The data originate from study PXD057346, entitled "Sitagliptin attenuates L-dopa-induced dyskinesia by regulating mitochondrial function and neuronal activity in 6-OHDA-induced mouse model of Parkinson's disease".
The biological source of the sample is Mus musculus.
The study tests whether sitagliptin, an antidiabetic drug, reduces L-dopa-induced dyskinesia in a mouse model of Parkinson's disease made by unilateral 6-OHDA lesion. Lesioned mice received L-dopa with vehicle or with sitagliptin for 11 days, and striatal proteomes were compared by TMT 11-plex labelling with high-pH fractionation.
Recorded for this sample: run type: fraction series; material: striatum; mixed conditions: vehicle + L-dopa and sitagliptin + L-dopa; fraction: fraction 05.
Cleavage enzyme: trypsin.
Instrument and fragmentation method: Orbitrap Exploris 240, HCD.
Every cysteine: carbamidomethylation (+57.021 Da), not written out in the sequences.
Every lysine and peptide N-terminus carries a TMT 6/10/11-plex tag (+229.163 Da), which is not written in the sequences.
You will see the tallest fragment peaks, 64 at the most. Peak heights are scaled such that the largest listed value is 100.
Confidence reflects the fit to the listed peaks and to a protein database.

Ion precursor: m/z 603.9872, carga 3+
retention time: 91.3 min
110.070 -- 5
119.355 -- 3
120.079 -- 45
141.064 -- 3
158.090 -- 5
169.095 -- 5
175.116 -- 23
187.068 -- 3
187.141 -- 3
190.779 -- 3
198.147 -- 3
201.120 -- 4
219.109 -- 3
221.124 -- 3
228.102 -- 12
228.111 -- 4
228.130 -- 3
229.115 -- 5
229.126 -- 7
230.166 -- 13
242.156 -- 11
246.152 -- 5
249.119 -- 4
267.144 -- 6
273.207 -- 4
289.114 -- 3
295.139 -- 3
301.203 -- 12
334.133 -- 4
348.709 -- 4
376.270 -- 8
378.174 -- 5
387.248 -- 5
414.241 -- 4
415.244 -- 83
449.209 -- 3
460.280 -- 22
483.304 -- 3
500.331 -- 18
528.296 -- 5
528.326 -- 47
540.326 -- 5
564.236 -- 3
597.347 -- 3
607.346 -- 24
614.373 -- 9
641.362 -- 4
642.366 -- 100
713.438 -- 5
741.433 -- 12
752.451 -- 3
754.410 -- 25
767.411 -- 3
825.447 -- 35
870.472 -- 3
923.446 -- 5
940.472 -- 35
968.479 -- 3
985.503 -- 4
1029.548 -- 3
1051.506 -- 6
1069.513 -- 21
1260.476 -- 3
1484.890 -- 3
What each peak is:
- y1, 175.116
- y2, 246.152
- y4, 460.280
- y5, 607.346
- y6, 754.410
- y7, 825.447
- y8, 940.472
- y9, 1069.513
- b1, 301.203
- b2, 415.244
- b3, 528.326
- b4, 642.366
- b5, 741.433
- b6, 870.472
- b7, 985.503
- y1-NH3, 158.090
- y2-NH3, 229.126
- y8-NH3, 923.446
- y9-H2O, 1051.506
- b7-NH3, 968.479
- a1, 273.207
- a2, 387.248
- a3, 500.331
- a4, 614.373
- a5, 713.438
- internal N(+0.98)A, 187.068
- internal VE-CO, 201.120
- internal AF, 219.109
- internal FT-CO, 221.124
- internal NI, 228.130
- internal VE, 229.115
- internal FT, 249.119
- internal FF-CO, 267.144
- internal FF, 295.139
- internal N(+0.98)AF, 334.133
- imm F, 120.079
- tag ion, 230.166
Possible sequences:
1) ANINVEN(+0.98)AFFTLAR | high, 99%
Modified residues: deamidation on N7 | Theoretical neutral mass: 1808.9624 Da | Precursor mass error: -12.5 ppm | Matched intensity: 84% | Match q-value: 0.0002 | Protein: Ras-related protein Rab-8A (Rab8a, P55258) | Organism: Mus musculus | Precursor neutral mass: 1808.940 Da | Order not fixed by the main ion series: T11-L12